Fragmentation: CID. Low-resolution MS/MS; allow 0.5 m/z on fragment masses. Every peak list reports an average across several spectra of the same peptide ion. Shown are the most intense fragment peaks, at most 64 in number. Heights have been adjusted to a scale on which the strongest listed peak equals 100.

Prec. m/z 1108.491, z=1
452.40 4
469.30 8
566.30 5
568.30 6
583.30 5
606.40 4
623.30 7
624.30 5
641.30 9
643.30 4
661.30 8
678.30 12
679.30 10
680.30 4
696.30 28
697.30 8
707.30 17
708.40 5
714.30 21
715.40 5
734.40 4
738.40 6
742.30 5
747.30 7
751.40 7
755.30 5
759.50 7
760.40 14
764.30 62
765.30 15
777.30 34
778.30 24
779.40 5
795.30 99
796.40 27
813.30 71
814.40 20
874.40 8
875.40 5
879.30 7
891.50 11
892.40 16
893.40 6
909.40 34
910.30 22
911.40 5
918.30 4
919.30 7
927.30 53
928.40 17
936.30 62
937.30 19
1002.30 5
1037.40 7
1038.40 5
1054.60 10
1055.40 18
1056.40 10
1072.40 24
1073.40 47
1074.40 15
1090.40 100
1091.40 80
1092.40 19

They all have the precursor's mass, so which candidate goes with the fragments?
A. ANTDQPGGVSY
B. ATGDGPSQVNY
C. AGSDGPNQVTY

Option B. Tally of matched b and y ions: 3 for A, 8 for B and 5 for C.

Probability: 99%
Annotation:
707.30,y6
764.30,y7
936.30,y9
1037.40,y10
714.30,b8
813.30,b9
927.30,b10
696.30,b8-H2O
795.30,b9-H2O
909.40,b10-H2O
1090.40,p-H2O
697.30,b8-H2O M+1
708.40,y6 M+1
715.40,b8 M+1
765.30,y7 M+1
796.40,b9-H2O M+1
814.40,b9 M+1
910.30,b10-H2O M+1
928.40,b10 M+1
937.30,y9 M+1
1038.40,y10 M+1